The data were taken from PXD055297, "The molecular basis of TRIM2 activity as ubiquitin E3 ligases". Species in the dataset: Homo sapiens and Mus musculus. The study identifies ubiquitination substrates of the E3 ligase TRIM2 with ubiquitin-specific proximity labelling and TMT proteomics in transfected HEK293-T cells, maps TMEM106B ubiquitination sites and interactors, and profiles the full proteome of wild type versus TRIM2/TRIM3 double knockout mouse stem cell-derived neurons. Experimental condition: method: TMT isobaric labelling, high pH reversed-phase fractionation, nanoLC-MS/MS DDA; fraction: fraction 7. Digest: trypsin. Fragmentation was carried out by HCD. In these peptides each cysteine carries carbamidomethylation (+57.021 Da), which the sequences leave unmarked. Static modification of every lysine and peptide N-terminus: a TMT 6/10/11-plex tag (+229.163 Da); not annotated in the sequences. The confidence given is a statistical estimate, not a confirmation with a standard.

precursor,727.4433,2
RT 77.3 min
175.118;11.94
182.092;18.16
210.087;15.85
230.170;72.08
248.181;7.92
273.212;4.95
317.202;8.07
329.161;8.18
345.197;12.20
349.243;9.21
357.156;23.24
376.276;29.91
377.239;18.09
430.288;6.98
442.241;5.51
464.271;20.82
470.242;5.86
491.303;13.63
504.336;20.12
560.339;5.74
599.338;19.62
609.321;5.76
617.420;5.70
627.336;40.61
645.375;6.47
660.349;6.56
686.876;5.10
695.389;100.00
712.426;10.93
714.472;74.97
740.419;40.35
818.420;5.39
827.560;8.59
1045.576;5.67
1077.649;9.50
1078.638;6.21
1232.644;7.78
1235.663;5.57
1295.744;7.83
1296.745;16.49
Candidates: {"FSYLPIQK": "99%"}
Modified residues: only the fixed ones | Error: -1.8 ppm | Matched intensity: 55% | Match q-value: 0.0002 | Residues whose order the peaks leave open: none
Ion assignments: 230.170 whole tag; 349.243 a(1); 376.276 y(1); 377.239 b(1); 464.271 b(2); 504.336 y(2); 599.338 a(3); 609.321 b(3)-H2O; 617.420 y(3); 627.336 b(3); 712.426 a(4); 714.472 y(4); 740.419 b(4); 827.560 y(5); 1077.649 y(7)